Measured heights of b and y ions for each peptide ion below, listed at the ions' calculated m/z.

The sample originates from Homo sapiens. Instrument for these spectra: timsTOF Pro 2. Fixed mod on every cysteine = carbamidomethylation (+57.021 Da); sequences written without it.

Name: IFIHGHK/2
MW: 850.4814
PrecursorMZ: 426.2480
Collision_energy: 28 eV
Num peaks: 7
261.16 25 b2
284.17 27 y2
341.19 84 y3
478.25 100 y4
511.30 23 b4
591.34 74 y5
738.40 30 y6

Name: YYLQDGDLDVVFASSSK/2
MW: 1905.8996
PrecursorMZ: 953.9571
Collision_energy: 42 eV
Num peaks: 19
321.18 49 y3
327.13 100 b2
408.21 52 y4
440.22 70 b3
479.25 22 y5
568.28 55 b4
626.31 24 y6
683.30 51 b5
725.38 38 y7
740.33 8 b6
824.45 39 y8
855.35 22 b7
939.48 8 y9
968.44 34 b8
1052.56 36 y10
1083.46 34 b9
1224.61 18 y12
1339.64 23 y13
1467.70 9 y14

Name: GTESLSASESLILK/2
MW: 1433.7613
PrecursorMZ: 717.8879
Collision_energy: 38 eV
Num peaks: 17
260.20 33 y2
288.12 43 b3
373.28 37 y3
375.15 80 b4
486.36 50 y4
488.24 89 b5
573.40 100 y5
575.27 29 b6
646.30 12 b7
702.44 12 y6
789.47 90 y7
860.51 60 y8
947.54 96 y9
1060.62 11 y10
1062.49 39 b11
1147.66 27 y11
1276.70 11 y12

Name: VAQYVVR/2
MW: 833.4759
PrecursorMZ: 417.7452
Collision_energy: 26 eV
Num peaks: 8
274.19 9 y2
299.17 6 b3
373.26 21 y3
462.23 14 b4
536.32 85 y4
660.37 10 b6
664.38 100 y5
735.41 78 y6

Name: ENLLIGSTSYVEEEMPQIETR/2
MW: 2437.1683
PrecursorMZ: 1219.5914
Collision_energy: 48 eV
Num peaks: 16
244.09 8 b2
276.17 9 y2
357.18 35 b3
405.21 49 y3
470.26 53 b4
518.29 24 y4
583.34 34 b5
640.37 17 b6
727.40 15 b7
743.40 100 y6
828.45 22 b8
874.45 39 y7
1003.49 9 y8
1132.53 19 y9
1261.57 16 y10
1360.64 7 y11

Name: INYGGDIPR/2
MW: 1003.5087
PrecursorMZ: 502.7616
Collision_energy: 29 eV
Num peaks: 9
228.13 4 b2
385.26 29 y3
448.22 4 b4
500.28 21 y4
557.30 20 y5
614.33 100 y6
620.27 9 b6
777.39 61 y7
891.43 33 y8

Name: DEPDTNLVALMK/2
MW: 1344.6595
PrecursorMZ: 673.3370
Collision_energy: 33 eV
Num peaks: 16
245.08 100 b2
278.15 39 y2
391.24 33 y3
457.16 42 b4
462.27 67 y4
558.20 7 b5
561.34 41 y5
672.25 22 b6
674.43 41 y6
785.33 16 b7
788.47 64 y7
884.40 19 b8
889.52 56 y8
955.44 15 b9
1004.54 46 y9
1101.60 24 y10

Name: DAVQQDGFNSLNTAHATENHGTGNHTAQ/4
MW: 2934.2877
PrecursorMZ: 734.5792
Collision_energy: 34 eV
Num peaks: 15
218.11 18 y2
286.14 9 b3
518.73 43 y10++
542.26 30 b5
583.25 100 y11++
627.28 13 y6
633.78 46 y12++
657.28 21 b6
714.31 20 b7
728.33 23 y7
737.82 50 y14++
835.38 35 b16++
880.89 39 y17++
980.95 62 y19++
1037.97 35 y20++

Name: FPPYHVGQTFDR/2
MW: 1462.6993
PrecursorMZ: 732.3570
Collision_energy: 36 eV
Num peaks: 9
245.13 90 b2
505.24 49 b4
642.30 24 b5
723.34 100 y6
741.37 22 b6
822.41 69 y7
926.45 45 b8
959.47 84 y8
1219.59 20 y10

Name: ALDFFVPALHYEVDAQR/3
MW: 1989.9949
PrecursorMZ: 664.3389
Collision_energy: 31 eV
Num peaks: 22
300.16 61 b3
374.21 26 y3
440.71 69 y7++
447.22 34 b4
489.24 21 y4
509.24 36 y8++
565.78 42 y9++
588.31 33 y5
594.29 25 b5
601.30 47 y10++
649.83 100 y11++
693.36 11 b6
699.36 46 y12++
717.35 24 y6
772.90 45 y13++
790.41 27 b7
846.43 68 y14++
880.42 9 y7
903.94 75 y15++
1017.47 26 y8
1298.65 10 y11
1397.72 9 y12

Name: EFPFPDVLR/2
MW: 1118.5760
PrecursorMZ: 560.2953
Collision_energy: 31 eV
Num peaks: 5
387.27 83 y3
521.24 100 b4
599.35 99 y5
746.42 54 y6
843.47 28 y7

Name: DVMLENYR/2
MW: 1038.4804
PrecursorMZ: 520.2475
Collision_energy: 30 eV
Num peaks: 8
338.18 6 y2
346.14 16 b3
452.23 45 y3
581.27 100 y4
694.35 82 y5
702.31 28 b6
825.39 81 y6
924.46 6 y7

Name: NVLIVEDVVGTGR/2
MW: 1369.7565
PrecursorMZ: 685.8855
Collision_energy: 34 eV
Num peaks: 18
214.12 43 b2
232.14 29 y2
327.20 100 b3
333.19 12 y3
390.21 28 y4
440.29 57 b4
489.28 16 y5
539.36 22 b5
588.35 27 y6
668.40 11 b6
703.37 39 y7
783.42 22 b7
832.42 26 y8
882.49 11 b8
931.48 64 y9
981.56 10 b9
1044.57 23 y10
1157.65 19 y11